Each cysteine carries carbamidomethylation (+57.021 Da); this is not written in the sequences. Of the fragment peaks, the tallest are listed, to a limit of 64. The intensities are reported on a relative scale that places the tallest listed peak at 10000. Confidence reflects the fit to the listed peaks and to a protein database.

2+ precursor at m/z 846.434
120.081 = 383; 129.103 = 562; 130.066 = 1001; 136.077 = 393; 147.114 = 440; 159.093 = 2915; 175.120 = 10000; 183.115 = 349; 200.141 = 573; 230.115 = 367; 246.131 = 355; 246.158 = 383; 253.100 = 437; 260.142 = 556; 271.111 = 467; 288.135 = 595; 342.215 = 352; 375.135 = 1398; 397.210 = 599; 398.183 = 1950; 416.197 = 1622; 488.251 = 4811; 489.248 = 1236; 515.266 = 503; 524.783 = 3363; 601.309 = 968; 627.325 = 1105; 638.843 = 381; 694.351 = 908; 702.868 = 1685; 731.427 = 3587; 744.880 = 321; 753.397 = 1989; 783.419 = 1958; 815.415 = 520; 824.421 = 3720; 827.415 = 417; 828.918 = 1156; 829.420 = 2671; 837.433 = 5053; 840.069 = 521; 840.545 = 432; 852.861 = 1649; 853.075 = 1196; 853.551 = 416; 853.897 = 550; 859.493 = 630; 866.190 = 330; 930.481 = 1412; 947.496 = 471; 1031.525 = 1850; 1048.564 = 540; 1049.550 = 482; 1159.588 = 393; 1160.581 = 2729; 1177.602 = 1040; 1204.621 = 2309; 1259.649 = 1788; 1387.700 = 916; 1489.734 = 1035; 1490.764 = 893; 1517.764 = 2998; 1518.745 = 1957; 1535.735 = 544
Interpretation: WTQVETFGVRPSER (confident)
Modified residues: none; Elemental formula: C75H114N22O23; Bonds covered: 7 of 13; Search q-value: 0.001
Marked peaks: 175.120 = y1, 837.433 = precursor-H2O^2, 488.251 = y4, 524.783 = y9^2, 1517.764 = b13, 159.093 = immonium W, 1160.581 = y10-NH3, 1204.621 = b10, 753.397 = y13^2, 783.419 = y7-NH3, 398.183 = b3-H2O, 1031.525 = y9-NH3, 1259.649 = y11-NH3, 702.868 = y12^2, 416.197 = b3, 930.481 = y8-NH3, 627.325 = y5-NH3, 1177.602 = y10, 1387.700 = y12-NH3, 694.351 = y12-NH3^2, 288.135 = b2, 260.142 = a2, 1048.564 = y9, 515.266 = b4, 1159.588 = y10-H2O, 120.081 = immonium F, 638.843 = y11^2, 230.115 = int(TQ), 744.880 = y13-NH3^2

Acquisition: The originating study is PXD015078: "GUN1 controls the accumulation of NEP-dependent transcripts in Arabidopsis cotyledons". The specimen is from Arabidopsis thaliana. Sample conditions: strain: Col-0; genotype: wild type; material: seedlings (cotyledons); treatment: lincomycin; time: 6 days after sowing; extract: soluble protein fraction. Enzyme used for proteolysis: trypsin. MS used: Q Exactive.